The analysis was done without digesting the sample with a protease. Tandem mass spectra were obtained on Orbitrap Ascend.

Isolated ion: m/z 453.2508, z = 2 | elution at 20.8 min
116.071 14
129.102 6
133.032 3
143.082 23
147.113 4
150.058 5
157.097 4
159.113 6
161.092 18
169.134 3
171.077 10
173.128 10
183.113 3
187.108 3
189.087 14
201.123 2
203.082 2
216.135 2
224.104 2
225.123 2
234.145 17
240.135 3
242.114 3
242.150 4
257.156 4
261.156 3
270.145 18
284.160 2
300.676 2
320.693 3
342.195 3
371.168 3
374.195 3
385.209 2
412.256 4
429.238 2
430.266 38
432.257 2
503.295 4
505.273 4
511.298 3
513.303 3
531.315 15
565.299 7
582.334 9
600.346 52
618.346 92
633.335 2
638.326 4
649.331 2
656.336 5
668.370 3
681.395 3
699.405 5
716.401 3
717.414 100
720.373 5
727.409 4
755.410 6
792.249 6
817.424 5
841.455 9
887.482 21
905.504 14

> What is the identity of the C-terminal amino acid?
It is lysine (K).

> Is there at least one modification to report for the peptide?
No.

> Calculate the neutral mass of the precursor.
Subtract 1.00728 from the m/z and multiply the result by 2: 904.487 Da.

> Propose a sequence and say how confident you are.
STVSTPVSK, 99%

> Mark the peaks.
129.102 -> y1-H2O | 147.113 -> y1 | 159.113 -> int VS-CO | 161.092 -> a2 | 171.077 -> b2-H2O | 173.128 -> int TV-CO | 183.113 -> int TV-H2O | 187.108 -> int VS | 189.087 -> b2 | 201.123 -> int TV | 216.135 -> y2-H2O | 234.145 -> y2 | 257.156 -> y5-H2O++ | 270.145 -> b3-H2O | 284.160 -> int PVS | 385.209 -> int VSTP | 412.256 -> y4-H2O | 430.266 -> y4 | 513.303 -> y5-H2O | 531.315 -> y5 | 618.346 -> y6 | 699.405 -> y7-H2O | 717.414 -> y7
Further peaks fit a co-eluting peptide: SPGQKGTVM/2 at m/z 452.73, with 150.058 -> y1 | 242.114 -> b3 | 656.336 -> b7 | 720.373 -> y7 | 755.410 -> b8 | 817.424 -> y8